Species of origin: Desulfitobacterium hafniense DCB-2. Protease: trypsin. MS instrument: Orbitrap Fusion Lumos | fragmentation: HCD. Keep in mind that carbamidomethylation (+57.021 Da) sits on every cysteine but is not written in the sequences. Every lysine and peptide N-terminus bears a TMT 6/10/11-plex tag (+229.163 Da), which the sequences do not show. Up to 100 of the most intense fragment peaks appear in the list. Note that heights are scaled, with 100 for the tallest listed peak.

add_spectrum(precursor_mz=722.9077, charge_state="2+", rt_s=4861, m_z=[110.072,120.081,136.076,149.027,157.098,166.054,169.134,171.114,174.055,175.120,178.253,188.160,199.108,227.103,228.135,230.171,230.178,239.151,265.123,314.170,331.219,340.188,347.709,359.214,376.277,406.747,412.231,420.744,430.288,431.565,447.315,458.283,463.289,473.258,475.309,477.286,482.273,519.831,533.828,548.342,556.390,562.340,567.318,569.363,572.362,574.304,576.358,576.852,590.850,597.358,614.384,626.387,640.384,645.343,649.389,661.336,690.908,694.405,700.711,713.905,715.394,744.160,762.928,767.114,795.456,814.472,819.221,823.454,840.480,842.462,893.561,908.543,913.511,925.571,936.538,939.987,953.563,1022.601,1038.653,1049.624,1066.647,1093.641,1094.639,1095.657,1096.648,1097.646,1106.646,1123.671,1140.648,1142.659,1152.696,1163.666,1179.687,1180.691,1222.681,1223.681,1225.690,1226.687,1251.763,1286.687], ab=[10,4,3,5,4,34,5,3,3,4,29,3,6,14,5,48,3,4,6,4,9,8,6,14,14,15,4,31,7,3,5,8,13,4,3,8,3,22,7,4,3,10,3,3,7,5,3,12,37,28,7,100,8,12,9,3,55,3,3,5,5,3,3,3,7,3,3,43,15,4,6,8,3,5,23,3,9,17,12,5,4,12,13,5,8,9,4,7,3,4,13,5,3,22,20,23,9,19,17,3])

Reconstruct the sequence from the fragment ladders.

The precursor at m/z 722.9077, charge 2+, has a neutral mass of 1443.801 Da.

The b ions, taken from the N-terminus, build up from a proton (1.007):
b1 359.214: +358.207 = E with the terminal +229.16
b2 458.283: +99.069 = V
b3 614.384: +156.101 = R
b5 840.480: +226.096 = a gap, perhaps E + P
b6 953.563: +113.083 = L/I
b7 1066.647: +113.084 = L/I
b8 1123.671: +57.024 = G
b9 1180.691: +57.020 = G
From: last b ion; to: whole peptide (MH+ - H2O); difference: 246.11 = a gap, perhaps M(+15.99) + V

So far the sequence reads EVR[226.096]LLGG[246.11], with masses in place of the unread parts. Any L could be I.

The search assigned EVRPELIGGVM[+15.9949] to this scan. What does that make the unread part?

- PE: calculated 226.095, observed 226.096
- VM[+15.9949]: calculated 246.104, observed 246.11
Peptide mass: 1443.796 Da (calculated).

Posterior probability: 0.99
Peaks accounted for: y1 (166.054) | int(IGG) (228.135) | cleaved tag (230.171) | y2 (265.123) | a1 (331.219) | int(PEL) (340.188) | b1 (359.214) | b5-NH3++ (412.231) | b5++ (420.744) | a2 (430.288) | b2 (458.283) | b6++ (477.286) | int(VRPE) (482.273) | b7++ (533.828) | b8++ (562.340) | int(PELIGG) (567.318) | b9++ (590.850) | b3-NH3 (597.358) | b3 (614.384) | b10++ (640.384) | parent-CH4SO++ (690.908) | b4-NH3 (694.405) | parent-H2O++ (713.905) | b5-NH3 (823.454) | b5 (840.480) | a6 (925.571) | b6-NH3 (936.538) | b6 (953.563) | y10-CH4SO (1022.601) | a7 (1038.653) | b7-NH3 (1049.624) | b7 (1066.647) | b8-NH3 (1106.646) | b8 (1123.671) | a9 (1152.696) | b9-NH3 (1163.666) | b9 (1180.691)